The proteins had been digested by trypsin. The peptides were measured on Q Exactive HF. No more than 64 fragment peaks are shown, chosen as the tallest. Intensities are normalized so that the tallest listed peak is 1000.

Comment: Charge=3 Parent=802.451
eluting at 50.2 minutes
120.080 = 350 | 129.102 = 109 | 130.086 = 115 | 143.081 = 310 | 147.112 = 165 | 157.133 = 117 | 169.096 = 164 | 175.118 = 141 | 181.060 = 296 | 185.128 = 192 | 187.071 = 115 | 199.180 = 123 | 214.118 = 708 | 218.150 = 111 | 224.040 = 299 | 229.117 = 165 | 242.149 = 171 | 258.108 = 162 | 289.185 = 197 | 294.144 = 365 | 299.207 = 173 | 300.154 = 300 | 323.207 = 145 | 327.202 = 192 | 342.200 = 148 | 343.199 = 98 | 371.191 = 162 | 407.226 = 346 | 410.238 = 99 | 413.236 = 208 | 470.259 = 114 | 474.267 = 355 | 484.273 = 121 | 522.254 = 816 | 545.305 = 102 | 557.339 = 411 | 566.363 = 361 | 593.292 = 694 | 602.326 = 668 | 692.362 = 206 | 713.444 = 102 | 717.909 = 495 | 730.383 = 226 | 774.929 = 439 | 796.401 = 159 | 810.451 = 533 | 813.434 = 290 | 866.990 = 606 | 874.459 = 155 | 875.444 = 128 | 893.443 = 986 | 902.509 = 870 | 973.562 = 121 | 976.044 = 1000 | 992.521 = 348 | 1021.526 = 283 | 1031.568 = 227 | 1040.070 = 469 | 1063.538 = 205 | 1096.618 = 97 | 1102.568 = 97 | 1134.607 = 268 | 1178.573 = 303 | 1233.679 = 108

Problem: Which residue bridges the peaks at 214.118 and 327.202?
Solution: Gap 113.084: leucine or isoleucine (L/I), residue mass 113.084.

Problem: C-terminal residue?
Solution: R, that is, arginine.

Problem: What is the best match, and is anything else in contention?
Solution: AAALQFALANPAVAAVIPGSSRPGR (confident)

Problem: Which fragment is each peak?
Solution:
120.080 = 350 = immonium F | 129.102 = 109 = none | 130.086 = 115 = none | 143.081 = 310 = b2 | 147.112 = 165 = none | 157.133 = 117 = internal AL-CO | 169.096 = 164 = internal PA | 175.118 = 141 = y1 | 181.060 = 296 = none | 185.128 = 192 = internal AL | 187.071 = 115 = none | 199.180 = 123 = none | 214.118 = 708 = b3 | 218.150 = 111 = none | 224.040 = 299 = none | 229.117 = 165 = none | 242.149 = 171 = internal LQ | 258.108 = 162 = none | 289.185 = 197 = none | 294.144 = 365 = none | 299.207 = 173 = a4 | 300.154 = 300 = none | 323.207 = 145 = none | 327.202 = 192 = b4 | 342.200 = 148 = none | 343.199 = 98 = none | 371.191 = 162 = none | 407.226 = 346 = none | 410.238 = 99 = internal PAVAA | 413.236 = 208 = none | 470.259 = 114 = none | 474.267 = 355 = none | 484.273 = 121 = none | 522.254 = 816 = none | 545.305 = 102 = none | 557.339 = 411 = none | 566.363 = 361 = none | 593.292 = 694 = none | 602.326 = 668 = b6 | 692.362 = 206 = none | 713.444 = 102 = none | 717.909 = 495 = y15++ | 730.383 = 226 = none | 774.929 = 439 = y16++ | 796.401 = 159 = y8-NH3 | 810.451 = 533 = y17++ | 813.434 = 290 = y8 | 866.990 = 606 = y18++ | 874.459 = 155 = none | 875.444 = 128 = none | 893.443 = 986 = none | 902.509 = 870 = y19++ | 973.562 = 121 = none | 976.044 = 1000 = y20++ | 992.521 = 348 = none | 1021.526 = 283 = none | 1031.568 = 227 = y21-NH3++ | 1040.070 = 469 = y21++ | 1063.538 = 205 = none | 1096.618 = 97 = y11 | 1102.568 = 97 = none | 1134.607 = 268 = none | 1178.573 = 303 = none | 1233.679 = 108 = none

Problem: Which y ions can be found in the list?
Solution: y1, y8, y11, y15, y16, y17, y18, y19, y20 and y21.